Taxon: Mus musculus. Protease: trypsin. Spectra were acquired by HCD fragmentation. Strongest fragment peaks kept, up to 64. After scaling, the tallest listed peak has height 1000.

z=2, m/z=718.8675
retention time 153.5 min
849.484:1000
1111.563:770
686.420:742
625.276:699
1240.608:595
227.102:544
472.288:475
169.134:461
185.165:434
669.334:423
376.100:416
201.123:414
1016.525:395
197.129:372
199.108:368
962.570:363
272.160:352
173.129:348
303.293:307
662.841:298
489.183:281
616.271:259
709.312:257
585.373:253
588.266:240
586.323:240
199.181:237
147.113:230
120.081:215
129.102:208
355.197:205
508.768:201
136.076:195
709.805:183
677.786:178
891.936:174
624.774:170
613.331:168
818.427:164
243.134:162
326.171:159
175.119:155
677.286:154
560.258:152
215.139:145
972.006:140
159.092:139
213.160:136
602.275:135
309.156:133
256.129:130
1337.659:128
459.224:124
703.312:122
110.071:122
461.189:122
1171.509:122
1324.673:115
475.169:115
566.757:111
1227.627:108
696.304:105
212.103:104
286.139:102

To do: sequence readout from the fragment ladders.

Since the precursor at m/z 718.8675 has charge 2+, its neutral mass is 1435.720 Da.

For the y series, read from the C-terminus and start from water plus a proton (19.018):
y1 175.119: +156.101 = R
y(n) 472.288: +297.169 = a gap that this step does not resolve
y(n) 585.373: +113.085 = L/I
y(n) 686.420: +101.047 = T
y(n) 849.484: +163.064 = Y
y(n) 962.570: +113.086 = L/I
y(n) 1111.563: +148.993 = C(+45.99)
y(n) 1240.608: +129.045 = E
y(n) 1337.659: +97.051 = P
The last y ion falls 99.07 short of MH+, which corresponds to V

b ladder as read from the N-terminus, with a proton (1.007) as the base:
b2 197.129: +196.122 = perhaps P + V (order unknown)
b3 326.171: +129.042 = E
b4 475.169: +148.998 = C(+45.99)

Reading, N- to C-terminus: VPEC[+45.9877]LYTL{297.169}R (unresolved stretches are given as masses). L stands for leucine or isoleucine, which have the same mass.

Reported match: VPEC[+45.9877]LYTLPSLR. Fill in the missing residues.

297.169: PSL, 297.169 by calculation
Total: 1435.720 Da calculated, 1435.720 Da from the precursor.

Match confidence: 0.99
Peak assignments:
175.119,y(1)
472.288,y(4)
585.373,y(5)
686.420,y(6)
849.484,y(7)
962.570,y(8)
1111.563,y(9)
1240.608,y(10)
1337.659,y(11)
669.334,y(11)²⁺
197.129,b(2)
326.171,b(3)
475.169,b(4)
169.134,a(2)
376.100,int(PEC[+45.9877])
489.183,int(PEC[+45.9877]L)
136.076,immonium Y